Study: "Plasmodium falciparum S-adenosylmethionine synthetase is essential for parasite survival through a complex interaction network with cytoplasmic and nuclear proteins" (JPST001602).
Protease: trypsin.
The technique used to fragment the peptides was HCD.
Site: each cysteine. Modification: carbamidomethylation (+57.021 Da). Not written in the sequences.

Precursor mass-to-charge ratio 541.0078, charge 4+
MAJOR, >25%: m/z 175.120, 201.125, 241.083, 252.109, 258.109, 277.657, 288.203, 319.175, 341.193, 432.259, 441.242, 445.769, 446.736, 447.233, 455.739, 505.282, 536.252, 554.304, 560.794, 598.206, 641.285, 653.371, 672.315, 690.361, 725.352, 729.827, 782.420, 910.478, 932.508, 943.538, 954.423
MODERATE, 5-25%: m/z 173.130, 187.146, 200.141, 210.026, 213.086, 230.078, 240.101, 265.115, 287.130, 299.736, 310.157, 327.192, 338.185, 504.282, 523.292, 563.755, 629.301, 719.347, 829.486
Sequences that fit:
#1 KNPTVYDSSSKDDYEISGR: probable, 90%
Mass error: +2.3 ppm
Share of listed intensity explained: 23%
Cleavages seen: 7 of 18
Order not fixed by the main ion series: K1-T4, V5-Y6, S8-K11, D12-E15, S17-G18
Fragment matches:
- y1, 175.12
- y3, 319.18
- y4, 432.26
- y8, 954.42
- y12²⁺, 672.32
- y13²⁺, 729.83
- b4, 441.24
- b5-NH3, 523.29